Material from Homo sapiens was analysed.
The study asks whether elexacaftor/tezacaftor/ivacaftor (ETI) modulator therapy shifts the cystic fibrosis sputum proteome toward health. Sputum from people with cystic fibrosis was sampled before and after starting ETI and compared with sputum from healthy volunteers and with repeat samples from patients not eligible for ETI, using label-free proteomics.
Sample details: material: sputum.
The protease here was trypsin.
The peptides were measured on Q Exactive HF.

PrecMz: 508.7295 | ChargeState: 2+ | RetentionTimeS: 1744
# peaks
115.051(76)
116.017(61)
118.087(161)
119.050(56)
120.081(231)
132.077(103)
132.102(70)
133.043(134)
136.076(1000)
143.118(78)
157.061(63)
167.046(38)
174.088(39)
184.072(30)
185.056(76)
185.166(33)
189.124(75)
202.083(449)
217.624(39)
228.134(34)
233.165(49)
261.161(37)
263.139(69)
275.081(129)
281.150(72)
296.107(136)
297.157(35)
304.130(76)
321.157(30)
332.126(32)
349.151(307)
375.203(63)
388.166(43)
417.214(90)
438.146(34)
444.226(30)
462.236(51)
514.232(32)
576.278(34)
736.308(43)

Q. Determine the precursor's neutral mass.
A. That works out to 1015.444 Da: (m/z − 1.00728) × 2.

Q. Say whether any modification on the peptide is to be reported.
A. Yes. The peptide carries the following: carbamidomethylation on C6.

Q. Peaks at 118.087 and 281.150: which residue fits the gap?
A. The gap equals 163.063 and corresponds to tyrosine (Y), which has a residue mass of 163.063.

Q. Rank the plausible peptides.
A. SNFLNC(cam)YV
Match confidence: 0.99
Alternative assignments: nothing close

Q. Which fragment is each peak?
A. 136.076 -> imm Y | 202.083 -> b2 | 349.151 -> b3 | 120.081 -> imm F | 118.087 -> y1 | 133.043 -> imm C(cam) | 275.081 -> int. NC(cam) | 185.056 -> b2-NH3 | 281.150 -> y2 | 263.139 -> y2-H2O | 375.203 -> int. NFL | 462.236 -> b4 | 233.165 -> int. FL-CO | 388.166 -> int. LNC(cam) | 736.308 -> b6 | 174.088 -> a2 | 261.161 -> int. FL | 576.278 -> b5 | 438.146 -> int. NC(cam)Y | 228.134 -> int. LN | 332.126 -> b3-NH3 | 321.157 -> a3 | 184.072 -> b2-H2O | 444.226 -> b4-H2O

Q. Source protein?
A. Beta-2-microglobulin (B2M, P61769), residues 40 to 47.

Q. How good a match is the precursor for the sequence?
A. Theoretical m/z = 508.7289, thus error = +1.1 ppm.